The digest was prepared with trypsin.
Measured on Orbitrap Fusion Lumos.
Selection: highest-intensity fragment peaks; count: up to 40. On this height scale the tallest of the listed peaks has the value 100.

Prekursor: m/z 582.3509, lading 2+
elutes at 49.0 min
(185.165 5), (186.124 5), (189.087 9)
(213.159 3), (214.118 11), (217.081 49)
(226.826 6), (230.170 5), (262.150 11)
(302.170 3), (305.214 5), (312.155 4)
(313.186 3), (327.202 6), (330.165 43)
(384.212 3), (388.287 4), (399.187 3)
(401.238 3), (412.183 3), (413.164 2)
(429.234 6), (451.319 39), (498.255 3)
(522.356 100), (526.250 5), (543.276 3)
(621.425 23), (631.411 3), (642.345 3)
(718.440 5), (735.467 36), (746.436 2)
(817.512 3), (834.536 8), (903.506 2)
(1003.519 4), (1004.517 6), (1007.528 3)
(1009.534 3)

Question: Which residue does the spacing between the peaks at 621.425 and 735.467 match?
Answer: They sit 114.042 apart, and that matches asparagine (N) (residue mass 114.043).

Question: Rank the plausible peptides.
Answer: SELVNVAK[+304.2071]
Certainty: 99%

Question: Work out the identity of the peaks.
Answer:
522.356  y2
217.081  b2
330.165  b3
451.319  y1
735.467  y4
621.425  y3
214.118  internal VN
189.087  a2
834.536  y5
429.234  b4
327.202  internal LVN
718.440  y4-NH3
185.165  internal LV-CO
186.124  internal VN-CO
305.214  intact tag
526.250  b5-NH3
312.155  b3-H2O
642.345  b6
302.170  a3
213.159  internal LV
401.238  a4
313.186  internal VNV
543.276  b5
817.512  y5-NH3

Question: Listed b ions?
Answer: b2, b3, b4, b5 and b6.

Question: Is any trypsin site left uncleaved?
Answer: Missed sites: 0.

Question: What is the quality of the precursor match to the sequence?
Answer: With a calculated m/z of 582.3514, the error comes to -0.8 ppm.